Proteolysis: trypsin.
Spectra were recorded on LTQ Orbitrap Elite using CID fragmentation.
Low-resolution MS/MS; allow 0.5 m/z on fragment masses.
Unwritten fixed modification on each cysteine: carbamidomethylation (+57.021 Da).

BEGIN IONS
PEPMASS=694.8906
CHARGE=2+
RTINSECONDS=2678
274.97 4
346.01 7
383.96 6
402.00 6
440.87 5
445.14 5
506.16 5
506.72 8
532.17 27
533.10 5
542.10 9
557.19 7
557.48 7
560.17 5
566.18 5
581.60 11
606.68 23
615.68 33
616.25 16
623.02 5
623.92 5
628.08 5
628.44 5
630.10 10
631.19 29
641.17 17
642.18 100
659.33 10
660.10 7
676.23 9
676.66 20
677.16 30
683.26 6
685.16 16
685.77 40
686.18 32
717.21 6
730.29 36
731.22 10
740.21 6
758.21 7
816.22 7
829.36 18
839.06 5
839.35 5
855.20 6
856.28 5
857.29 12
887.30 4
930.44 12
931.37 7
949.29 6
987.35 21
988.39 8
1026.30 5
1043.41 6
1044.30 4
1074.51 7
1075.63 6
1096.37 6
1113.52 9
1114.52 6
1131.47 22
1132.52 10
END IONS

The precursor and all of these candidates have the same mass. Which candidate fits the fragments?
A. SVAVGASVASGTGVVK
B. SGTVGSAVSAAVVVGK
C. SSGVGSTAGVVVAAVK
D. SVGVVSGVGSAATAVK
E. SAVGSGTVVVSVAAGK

Choose E, SAVGSGTVVVSVAAGK. Tally of matched b and y ions: 7 for A, 8 for B, 1 for C, 4 for D and 20 for E.

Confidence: confident, 99%
Peak annotations: y3 = 274.97, y4 = 346.01, y5 = 445.14, y6 = 532.17, y7 = 631.19, y8 = 730.29, y9 = 829.36, y10 = 930.44, y11 = 987.35, y12 = 1074.51, y13 = 1131.47, y13++ = 566.18, y14++ = 615.68, b5 = 402.00, b7 = 560.17, b8 = 659.33, b9 = 758.21, b10 = 857.29, b12 = 1043.41, y13-H2O = 1113.52, y14-H2O++ = 606.68, b5-H2O = 383.96, b7-H2O = 542.10, b8-H2O = 641.17, b9-H2O = 740.21, b10-H2O = 839.35, b13-H2O = 1096.37, y15-H2O++ or b8-NH3 = 642.18, prec-H2O++ = 685.77, y6 iso1 = 533.10, y8 iso1 = 731.22, y10 iso1 = 931.37, y11 iso1 = 988.39, b12 iso1 = 1044.30, y12 iso1 = 1075.63, y13 iso1 = 1132.52